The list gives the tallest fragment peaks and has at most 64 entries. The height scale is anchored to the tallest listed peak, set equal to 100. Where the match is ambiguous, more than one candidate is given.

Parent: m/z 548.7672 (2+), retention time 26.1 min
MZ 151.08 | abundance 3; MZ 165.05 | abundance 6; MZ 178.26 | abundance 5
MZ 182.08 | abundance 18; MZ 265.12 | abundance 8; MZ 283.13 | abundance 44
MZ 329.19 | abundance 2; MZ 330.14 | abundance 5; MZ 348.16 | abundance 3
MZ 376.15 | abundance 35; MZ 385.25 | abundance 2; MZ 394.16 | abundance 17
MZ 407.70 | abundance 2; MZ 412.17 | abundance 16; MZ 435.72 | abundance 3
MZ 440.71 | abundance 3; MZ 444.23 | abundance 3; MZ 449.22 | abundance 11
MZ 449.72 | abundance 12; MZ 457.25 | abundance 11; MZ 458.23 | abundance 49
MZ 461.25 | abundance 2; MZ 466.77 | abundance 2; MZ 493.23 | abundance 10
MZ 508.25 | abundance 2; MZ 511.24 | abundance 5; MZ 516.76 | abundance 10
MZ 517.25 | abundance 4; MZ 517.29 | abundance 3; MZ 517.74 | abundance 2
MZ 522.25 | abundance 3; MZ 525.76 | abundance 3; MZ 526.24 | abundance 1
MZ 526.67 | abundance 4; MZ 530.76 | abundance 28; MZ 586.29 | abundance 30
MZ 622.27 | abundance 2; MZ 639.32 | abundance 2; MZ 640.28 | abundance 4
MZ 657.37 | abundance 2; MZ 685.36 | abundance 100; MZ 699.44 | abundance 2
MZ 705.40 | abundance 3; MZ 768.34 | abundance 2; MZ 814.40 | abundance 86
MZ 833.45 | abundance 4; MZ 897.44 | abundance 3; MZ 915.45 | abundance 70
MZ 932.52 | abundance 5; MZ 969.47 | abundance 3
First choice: RTAQEVETY, almost certain, 99%
Modifications: none
Formula: C46H73N13O18
Calculated mass: 1095.5197 Da
Share of listed intensity explained: 77%
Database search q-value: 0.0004
Source protein: Probable ATP-dependent RNA helicase DDX5 (DDX5, P17844)
Location: 68-76
Neutral mass: 1095.520 Da
Marked peaks:
MZ 151.08 | abundance 3 | ann unassigned; MZ 165.05 | abundance 6 | ann unassigned; MZ 178.26 | abundance 5 | ann unassigned
MZ 182.08 | abundance 18 | ann y1; MZ 265.12 | abundance 8 | ann y2-18; MZ 283.13 | abundance 44 | ann y2
MZ 329.19 | abundance 2 | ann b3; MZ 330.14 | abundance 5 | ann unassigned; MZ 348.16 | abundance 3 | ann unassigned
MZ 376.15 | abundance 35 | ann unassigned; MZ 385.25 | abundance 2 | ann unassigned; MZ 394.16 | abundance 17 | ann y3-18
MZ 407.70 | abundance 2 | ann b7^2+; MZ 412.17 | abundance 16 | ann y3; MZ 435.72 | abundance 3 | ann unassigned
MZ 440.71 | abundance 3 | ann unassigned; MZ 444.23 | abundance 3 | ann unassigned; MZ 449.22 | abundance 11 | ann b8-18^2+
MZ 449.72 | abundance 12 | ann b8-17^2+; MZ 457.25 | abundance 11 | ann b4; MZ 458.23 | abundance 49 | ann b8^2+
MZ 461.25 | abundance 2 | ann unassigned; MZ 466.77 | abundance 2 | ann unassigned; MZ 493.23 | abundance 10 | ann y4-18
MZ 508.25 | abundance 2 | ann unassigned; MZ 511.24 | abundance 5 | ann y4; MZ 516.76 | abundance 10 | ann unassigned
MZ 517.25 | abundance 4 | ann unassigned; MZ 517.29 | abundance 3 | ann unassigned; MZ 517.74 | abundance 2 | ann unassigned
MZ 522.25 | abundance 3 | ann unassigned; MZ 525.76 | abundance 3 | ann unassigned; MZ 526.24 | abundance 1 | ann unassigned
MZ 526.67 | abundance 4 | ann unassigned; MZ 530.76 | abundance 28 | ann unassigned; MZ 586.29 | abundance 30 | ann b5
MZ 622.27 | abundance 2 | ann y5-18; MZ 639.32 | abundance 2 | ann unassigned; MZ 640.28 | abundance 4 | ann y5
MZ 657.37 | abundance 2 | ann a6; MZ 685.36 | abundance 100 | ann b6; MZ 699.44 | abundance 2 | ann unassigned
MZ 705.40 | abundance 3 | ann unassigned; MZ 768.34 | abundance 2 | ann y6; MZ 814.40 | abundance 86 | ann b7
MZ 833.45 | abundance 4 | ann unassigned; MZ 897.44 | abundance 3 | ann b8-18; MZ 915.45 | abundance 70 | ann b8
MZ 932.52 | abundance 5 | ann unassigned; MZ 969.47 | abundance 3 | ann unassigned

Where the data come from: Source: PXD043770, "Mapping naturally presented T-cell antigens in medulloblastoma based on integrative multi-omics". The sample is from Homo sapiens. Conditions of this sample: material: brain tumor tissue; clinical group: medulloblastoma; extract: HLA class I immunoprecipitation (W6/32). Was there a digestion step? No, the peptides were measured without protease treatment. Fragmentation: CID; instrument: Orbitrap Fusion Lumos.